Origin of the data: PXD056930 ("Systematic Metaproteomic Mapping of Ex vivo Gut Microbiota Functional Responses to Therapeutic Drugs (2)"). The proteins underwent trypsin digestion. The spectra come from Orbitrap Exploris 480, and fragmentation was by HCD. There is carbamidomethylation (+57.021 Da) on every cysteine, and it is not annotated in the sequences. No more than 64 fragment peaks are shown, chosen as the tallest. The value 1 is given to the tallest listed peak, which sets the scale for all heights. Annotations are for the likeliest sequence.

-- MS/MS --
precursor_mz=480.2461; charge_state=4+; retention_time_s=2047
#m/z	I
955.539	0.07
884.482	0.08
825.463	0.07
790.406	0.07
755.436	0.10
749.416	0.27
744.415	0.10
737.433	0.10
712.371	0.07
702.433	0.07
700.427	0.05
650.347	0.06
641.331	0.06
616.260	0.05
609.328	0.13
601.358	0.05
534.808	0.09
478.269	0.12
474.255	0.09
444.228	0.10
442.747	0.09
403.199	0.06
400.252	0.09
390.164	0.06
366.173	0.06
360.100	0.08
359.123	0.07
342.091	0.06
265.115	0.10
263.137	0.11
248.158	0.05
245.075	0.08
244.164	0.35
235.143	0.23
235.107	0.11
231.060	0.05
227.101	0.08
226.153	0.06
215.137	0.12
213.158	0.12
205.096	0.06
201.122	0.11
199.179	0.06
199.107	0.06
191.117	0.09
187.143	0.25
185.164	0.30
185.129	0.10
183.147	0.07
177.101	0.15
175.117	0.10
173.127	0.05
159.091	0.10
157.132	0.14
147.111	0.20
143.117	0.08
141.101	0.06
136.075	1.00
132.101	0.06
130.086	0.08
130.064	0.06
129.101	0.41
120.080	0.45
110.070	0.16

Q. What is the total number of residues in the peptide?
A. Residue count: 16.

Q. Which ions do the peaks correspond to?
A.
ion	m/z
y1 +K	147.111
y2 +P	244.164
y3 2+ +H	191.117
y5 +DI	609.328
y6 +K	737.433
y7 +F	884.482
y7 2+	442.747
y8 +A	955.539
y8 2+	478.269
y9 2+ +L	534.808
b2 +VY	263.137
y1-H2O	129.101
y1-NH3	130.086
y2-H2O	226.153
a2	235.143
int LA-CO	157.132
int LA	185.129
int VL-CO	185.164
int VL	213.158
int DD	231.060
int ED	245.075
int EDD-H2O	342.091
int EDD	360.100
int DIH	366.173
immonium H	110.070
immonium F	120.080
immonium Y	136.075

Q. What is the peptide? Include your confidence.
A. VYEDDEVLAFKDIHPK
ID confidence: 99%

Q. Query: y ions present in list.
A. y1, y2, y3, y5, y6, y7, y8 and y9.

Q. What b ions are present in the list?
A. b2.

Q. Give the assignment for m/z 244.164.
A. You are looking at y2 at m/z 244.164, which corresponds to the last 2 residues (PK), charge 1+.